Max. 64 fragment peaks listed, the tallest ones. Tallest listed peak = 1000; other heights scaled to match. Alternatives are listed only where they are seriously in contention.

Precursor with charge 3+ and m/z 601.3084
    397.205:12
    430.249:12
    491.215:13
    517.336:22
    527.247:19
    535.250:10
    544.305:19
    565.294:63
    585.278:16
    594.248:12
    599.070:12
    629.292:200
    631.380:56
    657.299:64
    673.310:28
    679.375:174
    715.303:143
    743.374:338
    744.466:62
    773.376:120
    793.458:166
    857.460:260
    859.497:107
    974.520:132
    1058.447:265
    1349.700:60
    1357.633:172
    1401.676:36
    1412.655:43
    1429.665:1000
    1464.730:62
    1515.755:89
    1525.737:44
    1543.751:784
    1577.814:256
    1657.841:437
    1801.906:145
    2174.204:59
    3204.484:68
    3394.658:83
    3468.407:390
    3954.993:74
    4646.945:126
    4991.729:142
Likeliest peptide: SHIDFDIDDLNIKEK [0.99]
Modifications: none
Elemental formula: C79H124N20O28
Calculated monoisotopic mass: 1800.8894 Da
Precursor error: +7.7 ppm
Explained intensity: 21%
Bonds covered: 9 of 14
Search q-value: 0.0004
Species: Clostridioides difficile
Assignments: 517.336: y4; 631.380: y5; 744.466: y6; 859.497: y7; 430.249: y7++; 974.520: y8; 544.305: y9++; 1349.700: y11; 1464.730: y12; 1577.814: y13; 715.303: b6; 1058.447: b9; 1801.906: precursor

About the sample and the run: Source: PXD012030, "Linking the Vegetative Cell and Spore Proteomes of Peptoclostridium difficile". The sample derives from Clostridioides difficile 630. Bead-beating lysis, reduction/alkylation, Lys-C/trypsin digestion, C18 desalting, ZIC-HILIC fractionation into 10 fractions; nanoLC C18 (120 min gradient) on Apex Ultra 7 T FT-ICR, data-dependent MS/MS; 15N metabolic labelling of vegetative cells. Sample conditions: strain: 630; method: 15N metabolic labelling; ZIC-HILIC fractionation; nanoLC FT-ICR MS/MS. Proteolysis was carried out with trypsin.